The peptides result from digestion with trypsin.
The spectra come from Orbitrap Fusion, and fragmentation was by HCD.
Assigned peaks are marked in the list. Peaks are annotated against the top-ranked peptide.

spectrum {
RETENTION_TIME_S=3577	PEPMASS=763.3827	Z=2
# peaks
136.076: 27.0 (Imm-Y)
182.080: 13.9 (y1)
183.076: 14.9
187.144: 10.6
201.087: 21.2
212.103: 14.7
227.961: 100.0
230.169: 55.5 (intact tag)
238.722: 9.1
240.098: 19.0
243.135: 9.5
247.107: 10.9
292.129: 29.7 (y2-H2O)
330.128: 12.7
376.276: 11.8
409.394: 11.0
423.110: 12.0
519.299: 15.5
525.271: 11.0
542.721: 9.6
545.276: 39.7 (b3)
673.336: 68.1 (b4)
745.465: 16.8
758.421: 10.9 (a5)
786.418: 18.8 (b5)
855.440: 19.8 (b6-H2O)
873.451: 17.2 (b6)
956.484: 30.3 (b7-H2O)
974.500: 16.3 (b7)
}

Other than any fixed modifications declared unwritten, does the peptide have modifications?
Yes. What should be reported: a TMT 6/10/11-plex tag on the N-terminus.

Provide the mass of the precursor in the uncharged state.
1524.751 Da, from (m/z − 1.00728) × 2.

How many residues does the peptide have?
Its length is 11 residues.

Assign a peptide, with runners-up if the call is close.
* (tmt)-EADQLSTLEQY (0.99)

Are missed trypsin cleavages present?
No, none.

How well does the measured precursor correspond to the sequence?
Computed m/z 763.3828, giving -0.1 ppm error.

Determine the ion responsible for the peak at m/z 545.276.
m/z 545.276 is assigned as b3, that is, the first 3 residues (EAD), charge 1+.